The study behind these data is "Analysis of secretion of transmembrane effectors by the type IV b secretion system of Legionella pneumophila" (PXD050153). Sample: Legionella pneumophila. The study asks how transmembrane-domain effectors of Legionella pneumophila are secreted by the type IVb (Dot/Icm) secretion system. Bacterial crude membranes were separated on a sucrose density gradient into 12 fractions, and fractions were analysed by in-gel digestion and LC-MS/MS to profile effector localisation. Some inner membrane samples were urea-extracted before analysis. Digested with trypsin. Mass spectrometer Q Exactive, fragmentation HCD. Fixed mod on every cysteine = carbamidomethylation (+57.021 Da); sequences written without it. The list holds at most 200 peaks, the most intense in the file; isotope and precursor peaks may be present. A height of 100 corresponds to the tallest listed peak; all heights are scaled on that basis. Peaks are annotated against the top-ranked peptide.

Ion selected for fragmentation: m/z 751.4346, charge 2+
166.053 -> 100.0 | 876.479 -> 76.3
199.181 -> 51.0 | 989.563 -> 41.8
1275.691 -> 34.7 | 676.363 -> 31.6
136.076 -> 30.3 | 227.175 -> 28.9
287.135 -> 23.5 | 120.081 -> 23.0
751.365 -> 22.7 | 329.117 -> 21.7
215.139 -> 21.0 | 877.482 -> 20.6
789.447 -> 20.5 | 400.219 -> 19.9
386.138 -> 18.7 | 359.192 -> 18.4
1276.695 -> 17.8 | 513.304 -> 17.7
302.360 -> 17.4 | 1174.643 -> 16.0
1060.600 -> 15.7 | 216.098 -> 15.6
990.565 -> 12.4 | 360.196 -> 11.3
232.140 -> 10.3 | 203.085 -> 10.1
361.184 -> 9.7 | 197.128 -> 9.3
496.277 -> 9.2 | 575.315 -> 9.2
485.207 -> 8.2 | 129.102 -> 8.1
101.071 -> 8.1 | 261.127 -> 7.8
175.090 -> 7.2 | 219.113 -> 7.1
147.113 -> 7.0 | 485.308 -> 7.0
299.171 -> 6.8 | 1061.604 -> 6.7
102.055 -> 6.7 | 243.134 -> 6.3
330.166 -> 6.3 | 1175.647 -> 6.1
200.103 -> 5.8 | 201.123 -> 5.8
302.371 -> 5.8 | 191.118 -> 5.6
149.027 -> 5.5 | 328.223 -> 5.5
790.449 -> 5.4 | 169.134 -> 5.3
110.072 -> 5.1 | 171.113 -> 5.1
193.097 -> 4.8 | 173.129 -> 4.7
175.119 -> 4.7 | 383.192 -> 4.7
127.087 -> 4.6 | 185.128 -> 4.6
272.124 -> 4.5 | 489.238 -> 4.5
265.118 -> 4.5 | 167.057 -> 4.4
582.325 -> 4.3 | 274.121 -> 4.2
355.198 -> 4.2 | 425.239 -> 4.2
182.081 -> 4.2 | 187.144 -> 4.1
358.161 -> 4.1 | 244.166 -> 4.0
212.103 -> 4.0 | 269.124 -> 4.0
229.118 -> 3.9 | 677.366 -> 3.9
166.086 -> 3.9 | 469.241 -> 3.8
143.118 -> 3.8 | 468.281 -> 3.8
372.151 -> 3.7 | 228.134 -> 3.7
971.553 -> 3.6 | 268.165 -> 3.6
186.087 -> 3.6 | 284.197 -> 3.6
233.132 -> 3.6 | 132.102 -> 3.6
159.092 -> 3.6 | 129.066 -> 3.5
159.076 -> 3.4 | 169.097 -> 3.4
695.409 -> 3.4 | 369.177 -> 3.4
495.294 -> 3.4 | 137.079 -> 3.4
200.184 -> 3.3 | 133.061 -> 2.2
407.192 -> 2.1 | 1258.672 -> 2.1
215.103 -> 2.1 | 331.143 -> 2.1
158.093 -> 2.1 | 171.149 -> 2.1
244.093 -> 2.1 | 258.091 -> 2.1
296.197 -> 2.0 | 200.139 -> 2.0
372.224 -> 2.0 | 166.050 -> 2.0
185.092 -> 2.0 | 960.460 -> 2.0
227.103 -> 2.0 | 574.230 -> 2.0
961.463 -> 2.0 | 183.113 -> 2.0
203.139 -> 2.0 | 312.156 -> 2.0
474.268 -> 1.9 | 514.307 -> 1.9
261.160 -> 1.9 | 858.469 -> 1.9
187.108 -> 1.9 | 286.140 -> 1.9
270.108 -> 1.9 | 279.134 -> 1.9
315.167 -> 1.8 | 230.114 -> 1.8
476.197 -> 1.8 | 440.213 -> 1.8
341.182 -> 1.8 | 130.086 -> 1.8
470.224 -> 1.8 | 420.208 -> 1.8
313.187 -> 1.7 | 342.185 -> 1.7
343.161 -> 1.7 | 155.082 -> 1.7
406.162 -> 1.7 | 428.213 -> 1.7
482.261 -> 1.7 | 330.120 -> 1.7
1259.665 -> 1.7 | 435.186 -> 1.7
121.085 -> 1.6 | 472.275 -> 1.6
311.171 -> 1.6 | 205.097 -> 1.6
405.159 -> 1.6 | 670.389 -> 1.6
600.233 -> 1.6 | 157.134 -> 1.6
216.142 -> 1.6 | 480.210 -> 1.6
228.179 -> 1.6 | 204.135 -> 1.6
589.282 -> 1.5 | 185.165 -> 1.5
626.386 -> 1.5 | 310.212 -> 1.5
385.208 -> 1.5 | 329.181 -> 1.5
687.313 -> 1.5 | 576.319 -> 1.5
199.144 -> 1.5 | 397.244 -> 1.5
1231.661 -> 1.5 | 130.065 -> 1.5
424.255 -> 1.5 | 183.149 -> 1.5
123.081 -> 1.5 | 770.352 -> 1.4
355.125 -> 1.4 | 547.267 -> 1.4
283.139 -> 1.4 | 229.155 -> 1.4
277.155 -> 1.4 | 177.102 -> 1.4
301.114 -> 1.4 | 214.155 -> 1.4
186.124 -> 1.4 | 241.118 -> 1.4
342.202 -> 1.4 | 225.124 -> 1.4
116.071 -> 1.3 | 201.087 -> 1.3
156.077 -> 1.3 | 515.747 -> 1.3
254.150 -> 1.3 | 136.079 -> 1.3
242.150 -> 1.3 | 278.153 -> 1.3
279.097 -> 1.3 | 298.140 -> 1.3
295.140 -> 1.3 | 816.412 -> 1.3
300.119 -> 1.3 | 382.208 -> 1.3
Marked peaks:
y1 175.12
y2 232.14
y3 361.18
y4 474.27
y5 575.32
y6 676.36
y7 789.45
y8 876.48
y9 989.56
y10 1060.60
y11 1174.64
y12 1275.69
b2 227.18
b3 328.22
b5 513.30
b6 626.39
y1-NH3 158.09
y8-H2O 858.47
y9-H2O 971.55
y12-NH3 1258.67
b3-H2O 310.21
b4-H2O 424.26
b4-NH3 425.24
b5-NH3 496.28
b7-H2O 695.41
a2 199.18
a5 485.31
TNA-H2O internal 269.12
TNA internal 287.14
NAL internal 299.17
ITN-H2O internal 311.17
ITN internal 329.18
ITNA internal 400.22
imm E 102.06
a2 isotope 200.18
b2 isotope 228.18
b5 isotope 514.31
y5 isotope 576.32
y6 isotope 677.37
y7 isotope 790.45
y8 isotope 877.48
y9 isotope 990.57
y10 isotope 1061.60
y11 isotope 1175.65
y12-NH3 isotope 1259.67
y12 isotope 1276.70
Candidate: IITNALSITTIEGR - confident
Intensity explained: 44%
Backbone bonds with an ion: 12 of 13